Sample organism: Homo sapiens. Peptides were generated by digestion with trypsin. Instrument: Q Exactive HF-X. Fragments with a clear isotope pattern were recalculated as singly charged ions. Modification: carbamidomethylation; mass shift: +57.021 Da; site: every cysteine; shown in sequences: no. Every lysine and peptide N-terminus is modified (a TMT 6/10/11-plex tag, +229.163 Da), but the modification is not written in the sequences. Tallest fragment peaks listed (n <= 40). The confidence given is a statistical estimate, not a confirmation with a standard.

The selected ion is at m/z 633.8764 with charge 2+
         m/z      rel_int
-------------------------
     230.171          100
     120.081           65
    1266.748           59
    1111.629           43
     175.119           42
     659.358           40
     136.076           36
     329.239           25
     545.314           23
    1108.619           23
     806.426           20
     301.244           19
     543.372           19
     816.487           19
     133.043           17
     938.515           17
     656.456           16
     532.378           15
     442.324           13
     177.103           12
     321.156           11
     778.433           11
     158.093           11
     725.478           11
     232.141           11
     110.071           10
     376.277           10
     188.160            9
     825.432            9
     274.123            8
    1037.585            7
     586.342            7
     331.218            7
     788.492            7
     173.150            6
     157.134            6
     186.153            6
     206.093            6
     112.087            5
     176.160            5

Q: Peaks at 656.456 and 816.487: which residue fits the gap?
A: A residue mass of 160.031, that of cysteine (C) with carbamidomethylation, matches the observed gap of 160.031.

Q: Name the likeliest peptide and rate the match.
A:
* VITLCLYR (near certain, 99%)

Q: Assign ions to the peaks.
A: 175.12 is y1, 825.43 is y6, 938.52 is y7, 329.24 is b1, 442.32 is b2, 543.37 is b3, 656.46 is b4, 816.49 is b5, 158.09 is y1-NH3, 321.16 is y2-NH3, 301.24 is a1, 788.49 is a5, 1266.75 is p, 112.09 is imm(R-NH3), 133.04 is imm(C(cam)), 136.08 is imm(Y), 230.17 is whole tag

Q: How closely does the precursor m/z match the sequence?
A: Theoretical m/z 633.8757; mass error +1.1 ppm.